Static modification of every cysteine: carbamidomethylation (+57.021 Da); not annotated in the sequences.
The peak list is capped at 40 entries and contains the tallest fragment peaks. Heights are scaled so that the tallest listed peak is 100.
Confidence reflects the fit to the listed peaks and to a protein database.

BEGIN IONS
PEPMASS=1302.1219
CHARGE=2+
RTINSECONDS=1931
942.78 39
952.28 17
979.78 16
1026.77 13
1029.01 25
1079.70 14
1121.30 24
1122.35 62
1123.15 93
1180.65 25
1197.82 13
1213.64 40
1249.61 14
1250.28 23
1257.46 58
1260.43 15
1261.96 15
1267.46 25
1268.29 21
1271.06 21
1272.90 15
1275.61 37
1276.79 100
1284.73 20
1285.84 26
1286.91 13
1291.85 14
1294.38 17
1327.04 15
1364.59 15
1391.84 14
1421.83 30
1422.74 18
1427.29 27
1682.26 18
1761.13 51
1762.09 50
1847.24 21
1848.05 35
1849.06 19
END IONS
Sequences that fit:
1) LMDMGHASPIEHASFTFAIEGVSR (90%)
Formula: C114H175N31O35S2 | Monoisotopic mass: 2602.2308 Da | Error: -0.6 ppm | Matched intensity: 29% | Bond coverage: 5 of 23 | Residues whose order the peaks leave open: L1-A7, P9-E11, S14-R24
Annotation: 1122.35 (b21++ or y21++), 1213.64 (y11), 1284.73 (y12), 1421.83 (y13), 1422.74 (y13 13C), 1761.13 (y16), 1762.09 (y16 13C), 1848.05 (y17), 1849.06 (y17 13C)

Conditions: The specimen is from Eubacterium limosum. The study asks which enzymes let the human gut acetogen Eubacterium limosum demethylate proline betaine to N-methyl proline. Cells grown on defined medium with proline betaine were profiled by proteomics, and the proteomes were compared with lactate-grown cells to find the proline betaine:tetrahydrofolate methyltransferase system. Sample details: strain: ATCC 8486; material: cells; medium: defined medium with 50 mM proline betaine; treatment: growth substrate proline betaine. Enzyme: trypsin. The mass spectrometer used for acquisition was Orbitrap Fusion. Low-resolution MS/MS; allow 0.5 m/z on fragment masses.